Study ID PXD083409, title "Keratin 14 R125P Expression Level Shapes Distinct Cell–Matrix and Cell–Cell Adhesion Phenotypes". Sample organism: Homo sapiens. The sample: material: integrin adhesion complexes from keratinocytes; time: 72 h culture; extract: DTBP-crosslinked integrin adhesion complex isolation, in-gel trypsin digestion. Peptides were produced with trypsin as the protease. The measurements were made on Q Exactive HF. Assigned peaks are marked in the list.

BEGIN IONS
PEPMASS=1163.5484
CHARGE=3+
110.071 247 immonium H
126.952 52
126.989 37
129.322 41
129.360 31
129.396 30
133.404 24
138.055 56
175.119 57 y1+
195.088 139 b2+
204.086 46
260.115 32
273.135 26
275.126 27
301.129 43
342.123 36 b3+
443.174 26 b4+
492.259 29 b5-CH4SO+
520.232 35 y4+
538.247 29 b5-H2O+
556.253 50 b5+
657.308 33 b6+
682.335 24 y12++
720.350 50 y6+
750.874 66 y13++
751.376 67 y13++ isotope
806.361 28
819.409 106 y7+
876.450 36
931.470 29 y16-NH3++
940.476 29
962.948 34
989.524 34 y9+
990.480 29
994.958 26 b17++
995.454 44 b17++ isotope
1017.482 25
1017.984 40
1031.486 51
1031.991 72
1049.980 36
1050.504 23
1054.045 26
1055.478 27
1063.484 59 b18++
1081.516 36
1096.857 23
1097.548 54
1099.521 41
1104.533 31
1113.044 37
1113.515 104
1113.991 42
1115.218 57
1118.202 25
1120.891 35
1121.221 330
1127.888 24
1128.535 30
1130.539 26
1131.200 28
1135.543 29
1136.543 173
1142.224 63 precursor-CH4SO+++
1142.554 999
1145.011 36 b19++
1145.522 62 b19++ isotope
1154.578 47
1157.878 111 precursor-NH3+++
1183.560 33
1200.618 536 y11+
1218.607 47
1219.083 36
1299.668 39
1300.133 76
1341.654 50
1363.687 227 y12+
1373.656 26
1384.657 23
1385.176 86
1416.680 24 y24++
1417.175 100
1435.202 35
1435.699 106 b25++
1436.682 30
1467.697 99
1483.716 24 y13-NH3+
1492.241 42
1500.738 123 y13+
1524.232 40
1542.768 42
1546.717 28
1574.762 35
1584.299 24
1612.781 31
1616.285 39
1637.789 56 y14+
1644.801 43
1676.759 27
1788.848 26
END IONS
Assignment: HGM[+15.9949]TLTSM[+15.9949]YQNSNIQIHHYPNGIVTVNC[+57.0215]AR
Estimated confidence: secure
Modifications: oxidation on M3, oxidation on M8 and carbamidomethylation on C28
Molecular formula: C147H230N46O47S3
Precursor error: +1.4 ppm
Cleavages seen: 15 of 29
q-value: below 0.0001
Source protein: Transforming growth factor-beta-induced protein ig-h3 (TGFBI, Q15582)
Measured neutral mass: 3487.623 Da
Residues whose order the peaks leave open: H1-G2, S7-I16, P20-N21, G22-I23, N27-A29